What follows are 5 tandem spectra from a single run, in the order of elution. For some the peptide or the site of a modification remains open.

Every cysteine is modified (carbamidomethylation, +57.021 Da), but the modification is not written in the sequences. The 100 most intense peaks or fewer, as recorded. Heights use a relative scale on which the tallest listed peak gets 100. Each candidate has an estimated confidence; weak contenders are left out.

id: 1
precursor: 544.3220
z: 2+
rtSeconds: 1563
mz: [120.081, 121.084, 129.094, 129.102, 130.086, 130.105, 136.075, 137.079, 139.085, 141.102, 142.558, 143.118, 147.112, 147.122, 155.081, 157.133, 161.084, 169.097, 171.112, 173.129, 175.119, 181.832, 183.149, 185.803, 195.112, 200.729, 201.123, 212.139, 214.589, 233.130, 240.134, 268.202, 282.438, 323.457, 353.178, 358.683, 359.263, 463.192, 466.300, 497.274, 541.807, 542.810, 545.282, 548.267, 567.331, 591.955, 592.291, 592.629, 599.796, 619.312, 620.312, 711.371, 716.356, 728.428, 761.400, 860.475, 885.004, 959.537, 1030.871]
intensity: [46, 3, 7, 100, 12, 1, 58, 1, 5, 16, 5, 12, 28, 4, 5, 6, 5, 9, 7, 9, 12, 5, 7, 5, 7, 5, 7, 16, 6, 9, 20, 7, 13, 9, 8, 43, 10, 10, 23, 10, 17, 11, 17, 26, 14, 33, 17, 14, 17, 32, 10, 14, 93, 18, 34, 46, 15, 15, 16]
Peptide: KVVSAEDIVK (0.90)
Bond coverage: 5 of 9
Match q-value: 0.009
Observed mass: 1086.629 Da
Fragment annotation:
y1-H2O	129.102
y1-NH3	130.086
y1-H2O isotope	130.105
y1	147.112
y3	359.263
b7-H2O	711.371
y7	761.400
y8	860.475
y9	959.537

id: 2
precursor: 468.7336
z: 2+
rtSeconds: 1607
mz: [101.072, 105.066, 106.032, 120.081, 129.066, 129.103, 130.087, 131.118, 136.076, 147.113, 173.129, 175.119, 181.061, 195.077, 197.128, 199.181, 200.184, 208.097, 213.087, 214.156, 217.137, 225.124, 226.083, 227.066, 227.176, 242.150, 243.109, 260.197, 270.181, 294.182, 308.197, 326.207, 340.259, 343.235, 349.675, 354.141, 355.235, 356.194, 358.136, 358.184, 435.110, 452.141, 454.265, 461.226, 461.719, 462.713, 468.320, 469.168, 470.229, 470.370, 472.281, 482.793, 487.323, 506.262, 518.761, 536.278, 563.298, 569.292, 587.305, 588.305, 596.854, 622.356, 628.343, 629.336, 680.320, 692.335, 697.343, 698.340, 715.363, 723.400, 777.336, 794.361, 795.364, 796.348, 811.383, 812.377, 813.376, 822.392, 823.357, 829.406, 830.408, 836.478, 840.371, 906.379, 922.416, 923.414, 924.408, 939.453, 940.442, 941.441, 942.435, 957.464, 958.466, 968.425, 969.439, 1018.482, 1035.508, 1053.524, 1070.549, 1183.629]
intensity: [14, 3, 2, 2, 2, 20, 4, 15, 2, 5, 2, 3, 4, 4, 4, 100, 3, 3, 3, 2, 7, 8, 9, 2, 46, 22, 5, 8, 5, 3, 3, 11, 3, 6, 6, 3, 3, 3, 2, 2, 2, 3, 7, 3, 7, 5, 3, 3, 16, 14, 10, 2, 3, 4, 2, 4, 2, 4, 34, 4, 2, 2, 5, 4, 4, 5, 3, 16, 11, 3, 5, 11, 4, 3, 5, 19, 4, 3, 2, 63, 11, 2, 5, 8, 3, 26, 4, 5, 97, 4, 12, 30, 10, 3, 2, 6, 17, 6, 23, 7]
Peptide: not identified
Observed mass: 935.453 Da

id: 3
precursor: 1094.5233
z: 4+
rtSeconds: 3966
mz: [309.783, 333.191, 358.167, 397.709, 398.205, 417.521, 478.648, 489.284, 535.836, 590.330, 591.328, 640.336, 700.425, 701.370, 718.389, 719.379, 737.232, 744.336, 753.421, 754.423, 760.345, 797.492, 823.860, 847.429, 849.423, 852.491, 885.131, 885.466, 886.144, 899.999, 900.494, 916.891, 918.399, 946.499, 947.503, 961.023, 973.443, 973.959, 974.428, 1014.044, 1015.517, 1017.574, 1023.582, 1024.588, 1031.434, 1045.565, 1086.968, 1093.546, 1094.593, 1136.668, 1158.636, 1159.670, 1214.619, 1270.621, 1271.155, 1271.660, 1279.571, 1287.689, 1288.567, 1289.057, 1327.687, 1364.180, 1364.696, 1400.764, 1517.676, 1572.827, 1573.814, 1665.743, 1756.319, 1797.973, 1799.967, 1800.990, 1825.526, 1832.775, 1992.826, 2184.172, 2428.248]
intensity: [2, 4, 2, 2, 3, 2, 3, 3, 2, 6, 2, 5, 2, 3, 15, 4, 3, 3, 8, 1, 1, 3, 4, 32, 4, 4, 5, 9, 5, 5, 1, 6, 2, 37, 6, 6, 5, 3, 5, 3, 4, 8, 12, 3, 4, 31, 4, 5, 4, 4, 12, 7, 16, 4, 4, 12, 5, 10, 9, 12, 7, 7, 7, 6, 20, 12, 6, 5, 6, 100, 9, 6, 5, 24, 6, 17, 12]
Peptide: no peptide assigned
Observed mass: 4374.064 Da

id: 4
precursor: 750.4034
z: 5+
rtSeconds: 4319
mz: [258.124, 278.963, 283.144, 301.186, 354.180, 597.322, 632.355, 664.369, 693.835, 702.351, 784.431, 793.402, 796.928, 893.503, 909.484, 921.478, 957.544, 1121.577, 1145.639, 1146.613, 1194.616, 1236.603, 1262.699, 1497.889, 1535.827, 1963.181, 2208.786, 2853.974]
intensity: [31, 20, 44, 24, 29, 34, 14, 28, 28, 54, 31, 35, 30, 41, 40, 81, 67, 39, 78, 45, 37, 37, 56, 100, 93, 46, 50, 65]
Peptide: no reliable match
Observed mass: 3746.981 Da

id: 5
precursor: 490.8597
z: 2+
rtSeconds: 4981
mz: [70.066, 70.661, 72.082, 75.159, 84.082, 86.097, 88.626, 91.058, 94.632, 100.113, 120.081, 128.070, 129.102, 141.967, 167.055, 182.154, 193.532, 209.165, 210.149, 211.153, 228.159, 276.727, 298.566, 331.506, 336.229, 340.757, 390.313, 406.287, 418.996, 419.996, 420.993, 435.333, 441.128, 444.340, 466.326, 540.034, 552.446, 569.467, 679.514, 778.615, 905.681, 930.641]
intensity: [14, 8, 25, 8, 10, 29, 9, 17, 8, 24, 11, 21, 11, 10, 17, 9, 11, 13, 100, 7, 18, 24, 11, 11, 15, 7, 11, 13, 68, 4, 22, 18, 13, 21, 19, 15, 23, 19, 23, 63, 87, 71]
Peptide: no peptide assigned
Observed mass: 979.705 Da

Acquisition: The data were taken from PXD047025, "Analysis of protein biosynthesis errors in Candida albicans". Sample species: Candida albicans. Conditions of this sample: strain: T0; genotype: wild type; material: cells; medium: YPD; time: exponential phase (OD 1.0-1.5). The digestion used trypsin. Spectra from Q Exactive.